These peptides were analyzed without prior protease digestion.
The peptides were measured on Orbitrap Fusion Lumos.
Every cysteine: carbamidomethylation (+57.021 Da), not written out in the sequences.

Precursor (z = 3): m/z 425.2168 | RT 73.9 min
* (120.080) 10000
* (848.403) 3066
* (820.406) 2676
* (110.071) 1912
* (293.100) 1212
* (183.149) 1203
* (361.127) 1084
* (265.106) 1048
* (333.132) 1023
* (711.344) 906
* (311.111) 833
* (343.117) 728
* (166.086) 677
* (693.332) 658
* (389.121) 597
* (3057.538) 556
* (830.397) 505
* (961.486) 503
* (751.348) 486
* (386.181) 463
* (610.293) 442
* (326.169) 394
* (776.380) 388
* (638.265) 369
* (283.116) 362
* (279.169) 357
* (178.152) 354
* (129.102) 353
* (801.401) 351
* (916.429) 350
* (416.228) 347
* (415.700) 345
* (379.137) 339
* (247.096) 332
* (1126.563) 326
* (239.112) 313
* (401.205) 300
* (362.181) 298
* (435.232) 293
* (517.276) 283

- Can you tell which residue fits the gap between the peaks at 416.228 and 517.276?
  Gap 101.048: threonine (T), residue mass 101.048.

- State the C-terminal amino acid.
  Phenylalanine, i.e. F.

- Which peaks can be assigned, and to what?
  166.09 y1 +F; 279.17 y2 +I; 416.23 y3 +H; 517.28 y4 +T; 801.40 y6 +HF; 401.21 y6++; 916.43 y7 +D; 1126.56 y9 +PI; 610.29 b5; 239.11 internal TH; 326.17 internal PID; 386.18 internal HFT; 711.34 internal PIDHFT; 110.07 immonium H; 120.08 immonium F

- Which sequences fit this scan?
  - FPIDHFTHIF 0.99

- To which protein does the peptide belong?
  Helicase MOV-10 (MOV10, Q9HCE1, Homo sapiens), residues 634 to 643.

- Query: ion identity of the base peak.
  At m/z 120.080 the ion is immonium F, which denotes the immonium ion of phenylalanine.